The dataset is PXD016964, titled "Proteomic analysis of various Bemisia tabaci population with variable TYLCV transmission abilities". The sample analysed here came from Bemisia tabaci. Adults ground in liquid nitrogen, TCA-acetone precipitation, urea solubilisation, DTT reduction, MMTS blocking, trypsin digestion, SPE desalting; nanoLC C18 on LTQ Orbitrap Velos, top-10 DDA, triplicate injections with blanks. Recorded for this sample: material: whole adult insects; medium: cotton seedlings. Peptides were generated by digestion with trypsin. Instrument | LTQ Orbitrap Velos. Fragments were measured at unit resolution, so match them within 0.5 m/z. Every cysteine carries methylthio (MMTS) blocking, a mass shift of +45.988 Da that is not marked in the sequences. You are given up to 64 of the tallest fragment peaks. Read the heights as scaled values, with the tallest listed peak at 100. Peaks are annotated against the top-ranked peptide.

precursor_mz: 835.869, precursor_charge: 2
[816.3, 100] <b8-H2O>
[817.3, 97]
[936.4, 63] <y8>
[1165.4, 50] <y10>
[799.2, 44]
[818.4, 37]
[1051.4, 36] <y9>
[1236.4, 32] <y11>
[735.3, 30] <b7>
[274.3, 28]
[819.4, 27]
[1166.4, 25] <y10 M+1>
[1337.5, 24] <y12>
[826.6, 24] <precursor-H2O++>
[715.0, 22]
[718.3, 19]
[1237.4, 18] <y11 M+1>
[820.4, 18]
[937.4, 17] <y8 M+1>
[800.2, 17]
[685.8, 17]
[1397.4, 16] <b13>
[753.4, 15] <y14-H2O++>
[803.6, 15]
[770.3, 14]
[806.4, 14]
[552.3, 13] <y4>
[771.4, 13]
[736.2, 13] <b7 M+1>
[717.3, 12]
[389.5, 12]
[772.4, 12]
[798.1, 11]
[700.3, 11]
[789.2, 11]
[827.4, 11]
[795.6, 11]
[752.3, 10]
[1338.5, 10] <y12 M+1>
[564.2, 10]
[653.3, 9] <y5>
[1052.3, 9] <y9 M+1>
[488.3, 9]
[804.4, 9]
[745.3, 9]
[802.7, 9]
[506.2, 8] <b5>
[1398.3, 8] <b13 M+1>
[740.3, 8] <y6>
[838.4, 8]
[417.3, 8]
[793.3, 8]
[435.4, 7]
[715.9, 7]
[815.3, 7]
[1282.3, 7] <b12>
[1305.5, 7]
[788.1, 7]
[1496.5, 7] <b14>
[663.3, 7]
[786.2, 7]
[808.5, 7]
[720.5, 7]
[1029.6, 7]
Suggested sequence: M[Oxidation]DATANDVPSTYDVR
Assignment confidence: very high
Mods: oxidation on M1
Matched intensity: 47%
Bonds covered: 11 of 14
Observed mass: 1669.723 Da
Residues whose order the peaks leave open: M1-A3, V8-P9